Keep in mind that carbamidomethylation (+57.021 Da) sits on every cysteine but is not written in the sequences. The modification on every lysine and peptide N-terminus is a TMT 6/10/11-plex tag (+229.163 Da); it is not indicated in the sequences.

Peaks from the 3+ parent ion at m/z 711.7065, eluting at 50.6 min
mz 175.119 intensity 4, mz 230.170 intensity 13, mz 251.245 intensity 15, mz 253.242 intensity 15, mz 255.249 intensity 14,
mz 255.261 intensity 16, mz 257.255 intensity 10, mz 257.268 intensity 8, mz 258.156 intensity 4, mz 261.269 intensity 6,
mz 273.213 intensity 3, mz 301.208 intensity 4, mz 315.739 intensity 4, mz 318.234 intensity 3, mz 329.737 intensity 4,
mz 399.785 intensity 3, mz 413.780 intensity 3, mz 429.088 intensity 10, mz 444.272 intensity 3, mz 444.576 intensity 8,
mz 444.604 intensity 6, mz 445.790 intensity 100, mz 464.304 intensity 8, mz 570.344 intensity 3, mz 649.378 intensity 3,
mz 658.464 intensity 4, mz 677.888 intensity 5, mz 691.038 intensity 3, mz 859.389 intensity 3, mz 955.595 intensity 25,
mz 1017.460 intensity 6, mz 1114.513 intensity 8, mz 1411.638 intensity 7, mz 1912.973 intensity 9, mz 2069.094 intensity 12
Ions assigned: y1 +R 175.119; b1 +A 301.208; b2 +K 658.464; b2²⁺ 329.737; b4²⁺ +PA 413.780; b5 +E 955.595; b7²⁺ +PS 570.344; b9²⁺ +AS 649.378; b10²⁺ +G 677.888; y2-CH4SO 258.156; y8-CH4SO 859.389; y10-CH4SO 1017.460; y11-CH4SO 1114.513; y14-CH4SO 1411.638; a1 273.213; intact tag 230.170
Candidate sequences:
1. AKPAEPSASGAQEEM(ox)R (firm)
Mods: oxidation on M15
Formula: C83[13C]8H151N23[15N]2O31S
Theoretical neutral mass: 2132.0938 Da
Backbone bonds with an ion: 8 of 15
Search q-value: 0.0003
From protein: Coiled-coil-helix-coiled-coil-helix domain containing 6b (A0A3Q2CJY7)
Taxon: Cyprinodon variegatus
Neutral mass: 2132.098 Da

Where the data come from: Taxonomy: Cyprinodon variegatus. Sample details: run type: fraction series; material: liver; sex: male; TMT mix: 5 ethinyl estradiol 100 ng/L pools and 5 solvent control (DMSO) pools; time: 7 days exposure. Enzymatic digestion was performed using trypsin. Data were collected on LTQ Orbitrap Elite.